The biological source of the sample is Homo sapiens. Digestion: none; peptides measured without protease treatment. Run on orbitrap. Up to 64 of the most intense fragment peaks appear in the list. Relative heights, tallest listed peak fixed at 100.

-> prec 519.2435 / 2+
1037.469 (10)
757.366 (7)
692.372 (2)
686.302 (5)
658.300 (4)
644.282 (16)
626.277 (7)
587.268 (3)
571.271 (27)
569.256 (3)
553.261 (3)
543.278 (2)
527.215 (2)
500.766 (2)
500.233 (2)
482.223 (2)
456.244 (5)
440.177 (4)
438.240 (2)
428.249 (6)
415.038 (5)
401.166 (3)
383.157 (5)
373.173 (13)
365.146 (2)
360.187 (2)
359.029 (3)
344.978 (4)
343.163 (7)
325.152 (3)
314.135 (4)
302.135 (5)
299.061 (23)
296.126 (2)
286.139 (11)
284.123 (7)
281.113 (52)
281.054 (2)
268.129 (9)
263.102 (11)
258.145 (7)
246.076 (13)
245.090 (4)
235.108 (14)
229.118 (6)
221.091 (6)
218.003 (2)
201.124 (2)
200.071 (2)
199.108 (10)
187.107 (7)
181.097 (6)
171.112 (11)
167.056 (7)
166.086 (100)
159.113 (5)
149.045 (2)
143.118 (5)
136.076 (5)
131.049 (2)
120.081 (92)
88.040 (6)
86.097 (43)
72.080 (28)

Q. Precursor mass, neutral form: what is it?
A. It is 1036.472 Da, since (m/z − 1.00728) × 2 gives that value.

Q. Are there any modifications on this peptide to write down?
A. No, none to report.

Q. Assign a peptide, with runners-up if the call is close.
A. VSDPTSGLDF
Estimated confidence: firm, 99%

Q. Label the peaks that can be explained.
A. 72.08 is imm(V), 86.10 is imm(L/I), 88.04 is imm(D), 120.08 is imm(F), 143.12 is GL-CO internal, 159.11 is a(2), 166.09 is y(1), 171.11 is GL internal, 181.10 is PT-H2O internal, 187.11 is b(2), 199.11 is PT internal, 201.12 is LD-CO internal, 229.12 is LD internal, 258.15 is SGL internal, 263.10 is y(2)-H2O, 268.13 is PTS-H2O internal, 281.11 is y(2), 284.12 is b(3)-H2O, 286.14 is PTS internal, 296.13 is DPT-H2O internal, 302.14 is b(3), 314.14 is DPT internal, 343.16 is PTSG internal, 373.17 is SGLD internal, 401.17 is SDPT internal, 456.24 is PTSGL internal, 482.22 is b(5)-H2O, 500.23 is b(5), 569.26 is b(6)-H2O, 571.27 is PTSGLD internal, 587.27 is b(6), 626.28 is b(7)-H2O, 644.28 is b(7), 757.37 is b(8)

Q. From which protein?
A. DENN domain-containing protein 1B (DENND1B, Q6P3S1), residues 677 to 686.

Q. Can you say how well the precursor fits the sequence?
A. Compared with the calculated m/z (519.2429), the error amounts to +1.1 ppm.

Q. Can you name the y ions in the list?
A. y1 and y2.

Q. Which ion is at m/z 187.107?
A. You are looking at b(2) at m/z 187.107, which corresponds to the first 2 residues (VS), charge 1+.